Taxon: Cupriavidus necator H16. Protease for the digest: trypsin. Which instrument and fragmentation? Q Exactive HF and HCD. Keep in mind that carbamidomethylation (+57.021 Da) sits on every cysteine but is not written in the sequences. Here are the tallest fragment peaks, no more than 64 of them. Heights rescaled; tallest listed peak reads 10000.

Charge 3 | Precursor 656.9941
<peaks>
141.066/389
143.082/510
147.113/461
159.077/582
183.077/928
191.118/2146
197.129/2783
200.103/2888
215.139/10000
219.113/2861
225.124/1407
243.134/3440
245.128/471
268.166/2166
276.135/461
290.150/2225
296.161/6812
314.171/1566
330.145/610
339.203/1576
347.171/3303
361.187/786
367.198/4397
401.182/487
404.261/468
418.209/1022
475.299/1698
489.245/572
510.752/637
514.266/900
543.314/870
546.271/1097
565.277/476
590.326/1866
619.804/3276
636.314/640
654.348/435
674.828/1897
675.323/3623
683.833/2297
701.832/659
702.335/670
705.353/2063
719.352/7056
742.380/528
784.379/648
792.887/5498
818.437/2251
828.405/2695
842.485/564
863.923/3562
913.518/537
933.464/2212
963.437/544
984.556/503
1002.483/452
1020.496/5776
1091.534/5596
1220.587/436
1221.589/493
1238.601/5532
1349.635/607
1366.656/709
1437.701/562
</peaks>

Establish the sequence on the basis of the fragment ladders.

The precursor m/z of 656.9941 at charge 3+ translates to a neutral mass of 1967.960 Da.

We read the y series from the C-terminus, starting from water plus a proton (19.018):
y1 147.113: +128.095 = K
y3 404.261: +257.148 = a gap that fits E + K, or R + T (order open)
y4 475.299: +71.038 = A
y5 590.326: +115.027 = D
y6 705.353: +115.027 = D
y7 818.437: +113.084 = L/I
y8 933.464: +115.027 = D
y9 1020.496: +87.032 = S
y10 1091.534: +71.038 = A
y11 1238.601: +147.067 = F
y12 1366.656: +128.055 = Q
y13 1437.701: +71.045 = A
How far from the last y ion to MH+? 531.27 = residues not identified by this step

From a start of one proton (1.007), the b ions read from the N-terminal end:
b2 243.134: +242.127 = a gap that fits E + L/I, or K + N (order open)
b3 314.171: +71.037 = A

Given the precursor mass, the b ion at 314.171 and the y ion at 1437.701 break bonds that are 218.10 apart: a gap that fits A + F (order open)

Sequence with mass gaps: [242.127 Da]A[218.10 Da]AQFASDLDDA[257.148 Da]K. Read L as L or I.

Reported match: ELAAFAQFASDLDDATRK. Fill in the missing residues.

242.127 = EL (calculated 242.127)
218.10 = AF (calculated 218.106)
257.148 = TR (calculated 257.149)
Peptide mass: 1967.959 Da (calculated).

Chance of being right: 0.99
Matched peaks:
a2	215.139
y13++	719.352
b3-H2O	296.161
y9	1020.496
y10	1091.534
y11	1238.601
y14++	792.887
b4-H2O	367.198
y12-NH3++	675.323
y16++	863.923
b2	243.134
FAQ internal	347.171
y11++	619.804
AQ internal	200.103
AF internal	219.113
y15++	828.405
y12++	683.833
y7	818.437
AAF internal	290.150
y8	933.464
AF-CO internal	191.118
y6	705.353
y12-H2O++	674.828
y5	590.326
y4	475.299
b3	314.171
b2-H2O	225.124
y10++	546.271
AFAQ internal	418.209
b5-H2O	514.266
AAFA internal	361.187
y12	1366.656
y14-NH3++	784.379
y9++	510.752
y12-NH3	1349.635
AS internal	159.077
y13	1437.701
AA internal	143.082
y11-H2O iso1	1221.589
y3	404.261
QF internal	276.135
y1	147.113
y9-H2O	1002.483
y11-H2O	1220.587
AS-H2O internal	141.066